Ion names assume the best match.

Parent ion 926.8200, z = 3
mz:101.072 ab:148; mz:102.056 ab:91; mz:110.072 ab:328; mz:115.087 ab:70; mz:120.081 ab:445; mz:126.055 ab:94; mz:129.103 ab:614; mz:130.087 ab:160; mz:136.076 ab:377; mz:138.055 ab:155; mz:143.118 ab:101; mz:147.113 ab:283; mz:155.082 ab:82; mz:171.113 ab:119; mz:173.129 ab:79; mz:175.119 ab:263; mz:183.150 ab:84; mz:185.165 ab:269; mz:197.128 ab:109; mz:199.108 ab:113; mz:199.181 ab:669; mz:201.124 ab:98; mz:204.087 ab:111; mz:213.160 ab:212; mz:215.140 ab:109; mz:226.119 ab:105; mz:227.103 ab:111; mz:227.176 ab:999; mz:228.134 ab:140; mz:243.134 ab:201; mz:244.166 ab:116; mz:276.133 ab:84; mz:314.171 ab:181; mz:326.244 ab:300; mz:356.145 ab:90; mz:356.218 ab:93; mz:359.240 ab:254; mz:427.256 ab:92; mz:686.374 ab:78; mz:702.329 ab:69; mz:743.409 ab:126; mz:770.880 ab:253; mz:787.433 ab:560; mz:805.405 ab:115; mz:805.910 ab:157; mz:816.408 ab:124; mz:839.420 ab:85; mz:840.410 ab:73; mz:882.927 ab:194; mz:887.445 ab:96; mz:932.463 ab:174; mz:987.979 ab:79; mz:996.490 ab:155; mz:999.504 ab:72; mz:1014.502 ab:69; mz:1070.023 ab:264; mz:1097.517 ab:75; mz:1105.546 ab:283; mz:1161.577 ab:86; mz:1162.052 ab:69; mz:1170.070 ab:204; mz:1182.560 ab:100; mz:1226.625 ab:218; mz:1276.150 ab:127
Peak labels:
359.24: y3 +LRA
787.43: y7
999.50: y9 +PD
770.88: y13(2+)
839.42: y14(2+) +H
882.93: y15(2+) +S
932.46: y16(2+) +V
996.49: y17(2+) +Q
1070.02: y18(2+) +F
1105.55: y19(2+) +A
1170.07: y20(2+) +E
1276.15: y22(2+) +VL
227.18: b2 +LL
326.24: b3 +V
987.98: y17-NH3(2+)
199.18: a2
171.11: TP-CO internal
185.17: LV-CO internal
199.11: TP internal
213.16: LV internal
215.14: LE-CO internal
226.12: QP internal
228.13: QV internal
243.13: LE internal
276.13: FQ internal
314.17: LEA internal
101.07: immonium Q
102.06: immonium E
110.07: immonium H
120.08: immonium F
Potential peptides: {"LLVLEAFQVSHPC(+57.02)RQPDTPTELRA at M+1": 0.90}
Chemical formula: C122H197N35O37S | Monoisotopic mass: 2776.4330 Da | Matched intensity: 61% | Bond coverage: 13 of 23 | Protein match: Maleylacetoacetate isomerase (GSTZ1, O43708) | Species: Homo sapiens | Measured neutral mass: 2777.438 Da (M+1 peak) | Residues whose order the peaks leave open: P12-Q15, P16-D17, T18-E21, L22-A24

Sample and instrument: In terms of species, the sample is from Homo sapiens. Fragmentation | HCD.